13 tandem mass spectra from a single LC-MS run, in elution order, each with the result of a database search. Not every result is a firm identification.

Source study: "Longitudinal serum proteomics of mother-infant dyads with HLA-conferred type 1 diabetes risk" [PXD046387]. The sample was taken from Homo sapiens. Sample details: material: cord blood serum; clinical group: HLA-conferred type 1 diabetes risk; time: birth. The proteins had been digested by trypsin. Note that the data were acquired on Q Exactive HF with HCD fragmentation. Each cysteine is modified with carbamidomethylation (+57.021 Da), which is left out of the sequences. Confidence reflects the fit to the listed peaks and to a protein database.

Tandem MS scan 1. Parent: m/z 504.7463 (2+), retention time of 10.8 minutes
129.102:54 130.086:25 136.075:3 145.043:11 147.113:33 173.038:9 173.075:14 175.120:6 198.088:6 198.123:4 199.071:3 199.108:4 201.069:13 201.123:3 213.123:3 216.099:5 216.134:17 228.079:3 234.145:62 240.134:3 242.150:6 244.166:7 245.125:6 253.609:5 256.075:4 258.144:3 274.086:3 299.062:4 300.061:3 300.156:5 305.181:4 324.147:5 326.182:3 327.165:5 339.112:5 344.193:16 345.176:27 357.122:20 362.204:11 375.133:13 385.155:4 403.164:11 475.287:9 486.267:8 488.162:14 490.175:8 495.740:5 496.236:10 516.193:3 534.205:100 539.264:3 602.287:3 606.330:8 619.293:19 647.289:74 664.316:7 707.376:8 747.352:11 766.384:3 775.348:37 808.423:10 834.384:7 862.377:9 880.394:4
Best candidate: no peptide assigned

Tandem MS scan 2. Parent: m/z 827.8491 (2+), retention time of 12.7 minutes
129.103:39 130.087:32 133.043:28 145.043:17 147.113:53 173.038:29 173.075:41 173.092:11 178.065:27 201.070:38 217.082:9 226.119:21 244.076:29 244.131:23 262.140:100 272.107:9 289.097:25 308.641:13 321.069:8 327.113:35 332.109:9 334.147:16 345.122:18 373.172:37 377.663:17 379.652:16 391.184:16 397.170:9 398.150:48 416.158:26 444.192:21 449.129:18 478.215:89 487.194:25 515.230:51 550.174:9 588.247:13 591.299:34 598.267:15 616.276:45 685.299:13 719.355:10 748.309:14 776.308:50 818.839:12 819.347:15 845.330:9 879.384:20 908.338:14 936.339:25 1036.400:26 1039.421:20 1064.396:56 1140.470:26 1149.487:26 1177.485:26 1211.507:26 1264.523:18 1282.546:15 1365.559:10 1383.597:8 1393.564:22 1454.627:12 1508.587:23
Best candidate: not identified

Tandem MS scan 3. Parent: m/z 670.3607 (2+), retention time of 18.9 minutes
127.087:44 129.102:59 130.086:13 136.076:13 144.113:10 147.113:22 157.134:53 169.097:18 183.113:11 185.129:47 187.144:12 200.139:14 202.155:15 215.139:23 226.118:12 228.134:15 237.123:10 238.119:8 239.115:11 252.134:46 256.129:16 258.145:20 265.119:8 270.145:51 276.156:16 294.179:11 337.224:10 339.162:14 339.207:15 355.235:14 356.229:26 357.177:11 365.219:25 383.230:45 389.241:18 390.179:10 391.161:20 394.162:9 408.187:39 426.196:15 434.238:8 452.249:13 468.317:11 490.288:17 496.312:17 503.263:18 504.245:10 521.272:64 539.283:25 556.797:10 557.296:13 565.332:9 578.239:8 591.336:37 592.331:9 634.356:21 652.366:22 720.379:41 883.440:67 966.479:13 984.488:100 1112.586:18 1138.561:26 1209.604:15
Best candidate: (+43.01)-LAKTYETTLEK
Probability: 70%
Could also be: LAK(+43.01)TYETTLEK (10%)
Fragment ions for the leading candidate: 147.113 [y1+], 276.156 [y2+], 389.241 [y3+], 490.288 [y4+], 591.336 [y5+], 720.379 [y6+], 883.440 [y7+], 984.488 [y8+], 1112.586 [y9+], 556.797 [y9++], 228.134 [b2+], 356.229 [b3+], 130.086 [y1-NH3+], 258.145 [y2-H2O+], 966.479 [y8-H2O+], 339.207 [b3-NH3+], 129.102 [a1+], 200.139 [a2+], 394.162 [int TYE], 136.076 [immonium Y], 557.296 [y9++ isotope]

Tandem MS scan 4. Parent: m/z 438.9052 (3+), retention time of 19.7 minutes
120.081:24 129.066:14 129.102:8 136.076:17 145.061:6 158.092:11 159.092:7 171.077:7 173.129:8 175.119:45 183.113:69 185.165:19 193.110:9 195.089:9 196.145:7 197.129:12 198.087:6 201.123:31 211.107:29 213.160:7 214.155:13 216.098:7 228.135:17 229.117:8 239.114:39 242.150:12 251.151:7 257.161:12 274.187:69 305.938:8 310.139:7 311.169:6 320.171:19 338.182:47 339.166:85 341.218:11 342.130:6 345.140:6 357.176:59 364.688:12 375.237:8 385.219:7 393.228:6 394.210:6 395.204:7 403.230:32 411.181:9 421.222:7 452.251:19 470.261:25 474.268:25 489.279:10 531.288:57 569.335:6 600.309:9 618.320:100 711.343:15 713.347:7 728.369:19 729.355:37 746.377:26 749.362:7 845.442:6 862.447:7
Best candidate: Q(+0.98)VQLVQSGAEVR
Probability: 85%
Could also be: QVQ(+0.98)LVQSGAEVR (15%)
Fragment ions for the leading candidate: 175.119 [y1+], 274.187 [y2+], 403.230 [y3+], 474.268 [y4+], 531.288 [y5+], 618.320 [y6+], 746.377 [y7+], 845.442 [y8+], 229.117 [b2+], 357.176 [b3+], 470.261 [b4+], 569.335 [b5+], 158.092 [y1-NH3+], 257.161 [y2-NH3+], 385.219 [y3-H2O+], 193.110 [y3-H2O++], 600.309 [y6-H2O+], 728.369 [y7-H2O+], 729.355 [y7-NH3+], 364.688 [y7-H2O++], 211.107 [b2-H2O+], 339.166 [b3-H2O+], 452.251 [b4-H2O+], 201.123 [a2+], 129.066 [int GA], 145.061 [int SG], 185.165 [int LV-CO], 198.087 [int QS-H2O], 213.160 [int LV], 214.155 [int QL-CO], 216.098 [int QS], 228.135 [int VQ], 242.150 [int QL], 341.218 [int VQL], 345.140 [int SGAE]

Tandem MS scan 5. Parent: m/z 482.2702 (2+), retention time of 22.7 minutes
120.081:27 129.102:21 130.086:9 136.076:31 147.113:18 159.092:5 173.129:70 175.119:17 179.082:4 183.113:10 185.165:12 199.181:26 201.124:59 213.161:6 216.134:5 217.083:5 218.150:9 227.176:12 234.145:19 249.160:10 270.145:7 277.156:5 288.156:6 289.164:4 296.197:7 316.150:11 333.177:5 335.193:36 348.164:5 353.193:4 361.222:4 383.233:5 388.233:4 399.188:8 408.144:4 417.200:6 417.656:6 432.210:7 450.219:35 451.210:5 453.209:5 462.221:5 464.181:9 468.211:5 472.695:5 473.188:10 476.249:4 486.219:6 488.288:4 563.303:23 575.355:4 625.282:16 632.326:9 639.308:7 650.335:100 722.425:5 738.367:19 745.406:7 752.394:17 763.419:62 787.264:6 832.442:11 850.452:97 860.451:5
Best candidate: LSLSLS(+27.99)TSK
Probability: 55%
Could also be: LSLLSS(+27.99)TSK (20%)
Fragment ions for the leading candidate: 147.113 [y1+], 234.145 [y2+], 335.193 [y3+], 450.219 [y4+], 563.303 [y5+], 650.335 [y6+], 763.419 [y7+], 850.452 [y8+], 201.124 [b2+], 129.102 [y1-H2O+], 130.086 [y1-NH3+], 216.134 [y2-H2O+], 432.210 [y4-H2O+], 632.326 [y6-H2O+], 745.406 [y7-H2O+], 832.442 [y8-H2O+], 183.113 [b2-H2O+], 296.197 [b3-H2O+], 383.233 [b4-H2O+], 173.129 [a2+], 217.083 [int S(+27.99)T], 270.145 [int SLS-H2O], 288.156 [int SLS], 316.150 [int SLS(+27.99)], 417.200 [int SLS(+27.99)T]

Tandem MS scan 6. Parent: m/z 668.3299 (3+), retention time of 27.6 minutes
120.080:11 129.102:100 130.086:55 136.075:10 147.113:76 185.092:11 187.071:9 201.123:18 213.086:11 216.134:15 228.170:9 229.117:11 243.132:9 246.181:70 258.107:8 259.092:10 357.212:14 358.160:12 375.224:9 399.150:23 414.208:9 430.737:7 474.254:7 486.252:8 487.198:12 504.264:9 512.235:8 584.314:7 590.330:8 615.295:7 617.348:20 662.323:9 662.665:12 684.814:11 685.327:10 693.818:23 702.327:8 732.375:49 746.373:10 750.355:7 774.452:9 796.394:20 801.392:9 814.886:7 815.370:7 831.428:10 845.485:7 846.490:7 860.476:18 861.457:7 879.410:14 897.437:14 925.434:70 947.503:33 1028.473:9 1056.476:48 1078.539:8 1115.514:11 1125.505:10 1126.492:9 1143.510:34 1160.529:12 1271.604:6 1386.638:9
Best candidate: ET(-18.01)EGLRQEMSKDLEEVK
Probability: 35%
Could also be: ETE(-18.01)GLRQEMSKDLEEVK (30%); E(-18.01)TEGLRQEMSKDLEEVK (25%)
Fragment ions for the leading candidate: 147.113 [y1+], 246.181 [y2+], 375.224 [y3+], 504.264 [y4+], 617.348 [y5+], 732.375 [y6+], 860.476 [y7+], 430.737 [y7++], 947.503 [y8+], 474.254 [y8++], 1078.539 [y9+], 746.373 [y12++], 831.428 [y14++], 213.086 [b2+], 399.150 [b4+], 512.235 [b5+], 796.394 [b7+], 925.434 [b8+], 1056.476 [b9+], 1143.510 [b10+], 1271.604 [b11+], 1386.638 [b12+], 693.818 [b12++], 750.355 [b13++], 814.886 [b14++], 879.410 [b15++], 129.102 [y1-H2O+], 130.086 [y1-NH3+], 228.170 [y2-H2O+], 357.212 [y3-H2O+], 486.252 [y4-H2O+], 1125.505 [b10-H2O+], 1126.492 [b10-NH3+], 684.814 [b12-H2O++], 185.092 [a2+], 897.437 [a8+], 1115.514 [a10+], 662.323 [parent-H2O+++], 187.071 [int EG], 201.123 [int DL-CO], 216.134 [int SK], 229.117 [int DL], 243.132 [int LE], 258.107 [int QE], 259.092 [int EE], 358.160 [int DLE], 414.208 [int RQE]

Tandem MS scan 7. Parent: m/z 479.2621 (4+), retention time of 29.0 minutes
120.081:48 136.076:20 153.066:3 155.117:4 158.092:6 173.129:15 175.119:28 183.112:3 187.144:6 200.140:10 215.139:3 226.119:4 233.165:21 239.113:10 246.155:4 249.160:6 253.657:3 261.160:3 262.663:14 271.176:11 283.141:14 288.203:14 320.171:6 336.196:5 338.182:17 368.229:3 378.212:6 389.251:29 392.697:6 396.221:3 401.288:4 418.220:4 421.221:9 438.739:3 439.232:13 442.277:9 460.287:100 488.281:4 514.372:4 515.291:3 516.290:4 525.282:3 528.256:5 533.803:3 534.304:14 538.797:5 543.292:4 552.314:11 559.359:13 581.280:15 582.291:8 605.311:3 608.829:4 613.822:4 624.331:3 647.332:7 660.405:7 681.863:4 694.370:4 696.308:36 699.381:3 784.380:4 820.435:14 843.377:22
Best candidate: SLHTLFGD(-18.01)KLCTVATLR
Probability: 80%
Fragment ions: 175.119 [y1+], 288.203 [y2+], 389.251 [y3+], 460.287 [y4+], 559.359 [y5+], 660.405 [y6+], 820.435 [y7+], 681.863 [y12++], 338.182 [b3+], 439.232 [b4+], 552.314 [b5+], 699.381 [b6+], 158.092 [y1-NH3+], 271.176 [y2-NH3+], 442.277 [y4-H2O+], 183.112 [b2-H2O+], 320.171 [b3-H2O+], 421.221 [b4-H2O+], 534.304 [b5-H2O+], 538.797 [b10-H2O++], 173.129 [a2+], 187.144 [int TL-CO], 215.139 [int TL], 226.119 [int D(-18.01)K], 233.165 [int LF-CO], 239.113 [int HT], 261.160 [int LF], 283.141 [int GD(-18.01)K], 396.221 [int GD(-18.01)KL], 120.081 [immonium F]

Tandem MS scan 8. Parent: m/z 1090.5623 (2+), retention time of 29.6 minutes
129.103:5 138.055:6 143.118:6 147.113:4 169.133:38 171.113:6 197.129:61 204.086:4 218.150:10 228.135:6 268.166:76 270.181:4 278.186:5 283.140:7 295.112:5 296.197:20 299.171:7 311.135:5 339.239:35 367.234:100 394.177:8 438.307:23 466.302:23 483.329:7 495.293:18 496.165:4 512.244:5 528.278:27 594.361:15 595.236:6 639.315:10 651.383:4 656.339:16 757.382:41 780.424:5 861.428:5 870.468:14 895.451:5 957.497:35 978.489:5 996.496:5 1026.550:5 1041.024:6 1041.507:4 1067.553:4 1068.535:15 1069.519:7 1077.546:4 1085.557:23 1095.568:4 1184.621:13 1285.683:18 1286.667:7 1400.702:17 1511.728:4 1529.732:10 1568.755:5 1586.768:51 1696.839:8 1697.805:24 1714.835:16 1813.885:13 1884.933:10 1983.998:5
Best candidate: VPVAVQGEDTVQSLTQGD(-18.01)GVAK
Probability: 85%
Fragment ions: 147.113 [y1+], 218.150 [y2+], 528.278 [y6+], 656.339 [y7+], 757.382 [y8+], 870.468 [y9+], 957.497 [y10+], 1085.557 [y11+], 1184.621 [y12+], 1285.683 [y13+], 1400.702 [y14+], 1529.732 [y15+], 1586.768 [y16+], 1714.835 [y17+], 1813.885 [y18+], 1884.933 [y19+], 1983.998 [y20+], 1041.024 [y21++], 197.129 [b2+], 296.197 [b3+], 367.234 [b4+], 466.302 [b5+], 594.361 [b6+], 651.383 [b7+], 780.424 [b8+], 895.451 [b9+], 996.496 [b10+], 1095.568 [b11+], 129.103 [y1-H2O+], 639.315 [y7-NH3+], 1067.553 [y11-H2O+], 1068.535 [y11-NH3+], 1511.728 [y15-H2O+], 1568.755 [y16-H2O+], 1697.805 [y17-NH3+], 278.186 [b3-H2O+], 978.489 [b10-H2O+], 169.133 [a2+], 339.239 [a4+], 438.307 [a5+], 143.118 [int VA-CO], 171.113 [int VA], 228.135 [int VQ], 268.166 [int PVA], 270.181 [int VAV], 299.171 [int AVQ], 311.135 [int GD(-18.01)GV], 495.293 [int PVAVQ]

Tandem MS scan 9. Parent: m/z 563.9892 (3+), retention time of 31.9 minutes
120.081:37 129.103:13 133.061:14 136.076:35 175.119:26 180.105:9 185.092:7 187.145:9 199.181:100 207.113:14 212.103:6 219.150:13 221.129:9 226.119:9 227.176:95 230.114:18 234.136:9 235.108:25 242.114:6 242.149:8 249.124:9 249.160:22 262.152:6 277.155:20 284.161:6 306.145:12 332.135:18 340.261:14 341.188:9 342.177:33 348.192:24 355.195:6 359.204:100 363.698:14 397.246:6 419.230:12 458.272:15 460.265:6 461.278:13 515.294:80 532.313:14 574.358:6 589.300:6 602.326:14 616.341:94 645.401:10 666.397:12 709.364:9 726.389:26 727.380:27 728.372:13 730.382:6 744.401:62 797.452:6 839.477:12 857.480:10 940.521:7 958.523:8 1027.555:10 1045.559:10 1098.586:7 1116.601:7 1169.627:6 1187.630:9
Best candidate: unassigned

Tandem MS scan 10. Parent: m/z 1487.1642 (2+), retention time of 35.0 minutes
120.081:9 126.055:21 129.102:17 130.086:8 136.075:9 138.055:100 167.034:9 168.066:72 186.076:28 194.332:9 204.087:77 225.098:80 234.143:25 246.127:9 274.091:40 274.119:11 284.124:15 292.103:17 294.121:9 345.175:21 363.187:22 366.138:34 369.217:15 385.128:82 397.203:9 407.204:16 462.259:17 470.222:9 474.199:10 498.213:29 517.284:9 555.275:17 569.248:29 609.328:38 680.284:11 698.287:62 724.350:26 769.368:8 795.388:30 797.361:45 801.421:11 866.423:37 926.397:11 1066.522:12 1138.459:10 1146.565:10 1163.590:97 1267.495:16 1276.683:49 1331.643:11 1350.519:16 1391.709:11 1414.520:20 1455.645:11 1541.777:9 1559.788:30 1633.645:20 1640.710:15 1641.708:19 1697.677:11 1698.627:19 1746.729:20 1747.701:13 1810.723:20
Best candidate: SHCIAEVEN(-17.03)DEM(+15.99)PADLPSLAADFVESK
Probability: 75%
Fragment ions: 234.143 [y2+], 363.187 [y3+], 462.259 [y4+], 609.328 [y5+], 724.350 [y6+], 795.388 [y7+], 866.423 [y8+], 1066.522 [y10+], 1163.590 [y11+], 1276.683 [y12+], 1391.709 [y13+], 1559.788 [y15+], 225.098 [b2+], 385.128 [b3+], 498.213 [b4+], 569.248 [b5+], 698.287 [b6+], 797.361 [b7+], 926.397 [b8+], 1138.459 [b10+], 1267.495 [b11+], 1414.520 [b12+], 1810.723 [b16+], 129.102 [y1-H2O+], 130.086 [y1-NH3+], 345.175 [y3-H2O+], 1146.565 [y11-NH3+], 1541.777 [y15-H2O+], 680.284 [b6-H2O+], 1350.519 [b12-CH4SO+], 1633.645 [b15-CH4SO+], 1746.729 [b16-CH4SO+], 769.368 [a7+], 246.127 [int CI-CO], 274.119 [int CI], 284.124 [int PAD], 474.199 [int CIAE], 555.275 [int PSLAAD], 120.081 [immonium F]

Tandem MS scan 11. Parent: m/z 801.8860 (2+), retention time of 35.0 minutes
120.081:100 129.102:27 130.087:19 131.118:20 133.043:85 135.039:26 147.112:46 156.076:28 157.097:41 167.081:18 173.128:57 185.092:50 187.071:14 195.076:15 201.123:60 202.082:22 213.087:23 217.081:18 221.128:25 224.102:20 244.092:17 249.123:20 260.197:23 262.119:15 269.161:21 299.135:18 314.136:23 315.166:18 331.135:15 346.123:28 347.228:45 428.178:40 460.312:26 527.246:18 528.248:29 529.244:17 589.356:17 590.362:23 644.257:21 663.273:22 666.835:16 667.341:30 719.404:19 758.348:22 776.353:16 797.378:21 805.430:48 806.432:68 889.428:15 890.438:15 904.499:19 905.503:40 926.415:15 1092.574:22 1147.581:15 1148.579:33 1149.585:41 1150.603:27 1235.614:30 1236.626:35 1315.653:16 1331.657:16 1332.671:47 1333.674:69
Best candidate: SLFTDLEAENDVLH
Probability: 65%
Fragment ions: 156.076 [y1+], 269.161 [y2+], 797.378 [y7+], 926.415 [y8+], 201.123 [b2+], 173.128 [a2+], 120.081 [immonium F]

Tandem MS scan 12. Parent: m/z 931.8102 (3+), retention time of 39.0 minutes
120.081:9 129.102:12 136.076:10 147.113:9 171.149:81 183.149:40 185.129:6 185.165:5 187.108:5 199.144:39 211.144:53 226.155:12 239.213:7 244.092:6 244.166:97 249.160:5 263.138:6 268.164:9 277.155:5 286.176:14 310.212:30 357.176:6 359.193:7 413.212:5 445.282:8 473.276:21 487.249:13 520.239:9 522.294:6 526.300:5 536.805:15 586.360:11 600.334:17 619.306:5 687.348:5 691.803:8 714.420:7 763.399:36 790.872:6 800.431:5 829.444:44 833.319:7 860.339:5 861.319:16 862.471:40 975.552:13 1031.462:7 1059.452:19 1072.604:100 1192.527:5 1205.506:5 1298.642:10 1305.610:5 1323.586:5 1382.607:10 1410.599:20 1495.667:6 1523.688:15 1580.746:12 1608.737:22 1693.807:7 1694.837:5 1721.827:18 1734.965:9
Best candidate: VVSMDENFHPLN(-17.03)ELIPLVYIQDPK
Probability: 70%
Fragment ions: 147.113 [y1+], 244.166 [y2+], 359.193 [y3+], 487.249 [y4+], 600.334 [y5+], 763.399 [y6+], 862.471 [y7+], 975.552 [y8+], 1072.604 [y9+], 536.805 [y9++], 1734.965 [y15+], 199.144 [b2+], 286.176 [b3+], 1059.452 [b9+], 1608.737 [b14+], 1721.827 [b15+], 129.102 [y1-H2O+], 226.155 [y2-H2O+], 268.164 [b3-H2O+], 171.149 [a2+], 1031.462 [a9+], 1580.746 [a14+], 183.149 [int PL-CO], 187.108 [int VS], 211.144 [int PL], 244.092 [int EN], 249.160 [int YI-CO], 263.138 [int VY], 277.155 [int YI], 310.212 [int PLV], 357.176 [int IQD], 473.276 [int PLVY], 520.239 [int YIQD], 586.360 [int PLVYI], 714.420 [int PLVYIQ], 120.081 [immonium F], 136.076 [immonium Y]

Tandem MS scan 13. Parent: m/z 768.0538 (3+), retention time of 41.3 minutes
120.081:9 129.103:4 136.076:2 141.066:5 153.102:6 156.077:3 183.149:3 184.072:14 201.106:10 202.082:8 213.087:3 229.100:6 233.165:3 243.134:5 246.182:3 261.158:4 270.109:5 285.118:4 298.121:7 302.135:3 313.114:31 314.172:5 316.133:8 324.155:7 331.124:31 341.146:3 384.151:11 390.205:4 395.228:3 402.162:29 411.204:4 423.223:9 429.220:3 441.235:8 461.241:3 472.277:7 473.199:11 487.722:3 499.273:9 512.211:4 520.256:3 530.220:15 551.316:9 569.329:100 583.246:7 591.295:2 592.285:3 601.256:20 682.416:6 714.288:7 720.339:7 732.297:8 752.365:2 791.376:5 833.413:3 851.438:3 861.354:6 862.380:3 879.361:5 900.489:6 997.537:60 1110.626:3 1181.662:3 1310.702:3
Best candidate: (+43.01)-GTEAAGAMFLEAIPMSIPPEVK
Probability: 85%
Fragment ions: 246.182 [y2+], 472.277 [y4+], 569.329 [y5+], 682.416 [y6+], 900.489 [y8+], 997.537 [y9+], 499.273 [y9++], 1110.626 [y10+], 1181.662 [y11+], 1310.702 [y12+], 202.082 [b2+], 331.124 [b3+], 402.162 [b4+], 473.199 [b5+], 530.220 [b6+], 601.256 [b7+], 732.297 [b8+], 879.361 [b9+], 129.103 [y1-H2O+], 551.316 [y5-H2O+], 184.072 [b2-H2O+], 313.114 [b3-H2O+], 384.151 [b4-H2O+], 512.211 [b6-H2O+], 583.246 [b7-H2O+], 714.288 [b8-H2O+], 861.354 [b9-H2O+], 201.106 [int PM-CO], 229.100 [int PM], 233.165 [int FL-CO], 243.134 [int LE], 261.158 [int FL], 298.121 [int PMS-H2O], 302.135 [int TEA], 314.172 [int LEA], 316.133 [int PMS], 324.155 [int PPE], 390.205 [int FLE], 395.228 [int SIPP], 423.223 [int PPEV], 461.241 [int FLEA], 120.081 [immonium F]